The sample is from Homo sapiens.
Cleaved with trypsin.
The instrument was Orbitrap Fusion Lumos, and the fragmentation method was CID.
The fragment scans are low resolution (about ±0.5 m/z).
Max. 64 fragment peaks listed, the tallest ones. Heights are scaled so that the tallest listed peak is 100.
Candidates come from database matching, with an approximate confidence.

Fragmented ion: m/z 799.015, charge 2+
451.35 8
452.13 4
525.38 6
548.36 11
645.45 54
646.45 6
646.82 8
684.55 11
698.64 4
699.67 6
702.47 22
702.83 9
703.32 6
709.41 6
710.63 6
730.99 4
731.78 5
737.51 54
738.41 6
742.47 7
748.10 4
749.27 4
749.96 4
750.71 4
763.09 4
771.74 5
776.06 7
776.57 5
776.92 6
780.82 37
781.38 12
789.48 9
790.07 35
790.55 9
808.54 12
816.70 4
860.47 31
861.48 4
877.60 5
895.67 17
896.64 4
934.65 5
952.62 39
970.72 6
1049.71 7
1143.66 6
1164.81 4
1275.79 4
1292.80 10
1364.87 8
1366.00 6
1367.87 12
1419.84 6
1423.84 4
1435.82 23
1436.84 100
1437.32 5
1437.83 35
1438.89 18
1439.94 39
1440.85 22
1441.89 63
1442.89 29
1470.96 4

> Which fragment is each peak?
737.51 b1+; 645.45 y3+; 952.62 b4+; 790.07 precursor-H2O++; 860.47 y6+; 702.47 y4+; 895.67 b3+; 808.54 b2+; 548.36 y2+; 789.48 y5+; 451.35 y1+; 1049.71 b5+; 738.41 b1+ iso1; 646.45 y3+ iso1; 877.60 b3-H2O+; 934.65 b4-H2O+; 861.48 y6+ iso1; 896.64 b3+ iso1

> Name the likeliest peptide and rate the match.
[+304.2071]-K[+304.2071]ASGPPK[+304.2071] - 99%

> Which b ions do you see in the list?
b1, b2, b3, b4 and b5.

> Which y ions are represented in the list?
y1, y2, y3, y4, y5 and y6.